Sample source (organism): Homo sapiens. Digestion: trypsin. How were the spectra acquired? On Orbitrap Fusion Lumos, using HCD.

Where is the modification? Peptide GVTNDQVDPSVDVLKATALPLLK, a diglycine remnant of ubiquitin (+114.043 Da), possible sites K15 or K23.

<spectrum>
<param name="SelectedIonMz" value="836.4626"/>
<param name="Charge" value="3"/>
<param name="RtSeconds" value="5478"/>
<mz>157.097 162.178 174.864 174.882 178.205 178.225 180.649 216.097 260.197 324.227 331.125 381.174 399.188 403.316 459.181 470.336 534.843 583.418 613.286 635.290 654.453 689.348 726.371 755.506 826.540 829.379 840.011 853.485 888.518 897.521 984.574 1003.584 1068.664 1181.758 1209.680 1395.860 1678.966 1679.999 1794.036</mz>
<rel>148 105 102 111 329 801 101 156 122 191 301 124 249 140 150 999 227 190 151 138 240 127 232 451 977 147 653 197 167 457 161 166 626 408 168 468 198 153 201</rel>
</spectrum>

What is seen for y4 at 470.336, y7 at 755.506 and y8 at 826.540 fits K15 and does not fit K23. Result: site K15, GVTNDQVDPSVDVLK[+114.0429]ATALPLLK.

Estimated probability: 99%
Explained peaks:
470.336	y4
826.540	y8
840.011	y15++
1068.664	y9
1395.860	y12
897.521	y16++
755.506	y7
1181.758	y10
331.125	TND internal
399.188	VDPS internal
654.453	y6
534.843	y9++
1794.036	y16
324.227	LPL internal
583.418	y5
888.518	y16-H2O++
216.097	TN internal
459.181	TNDQ internal
157.097	b2
829.379	b8
260.197	y2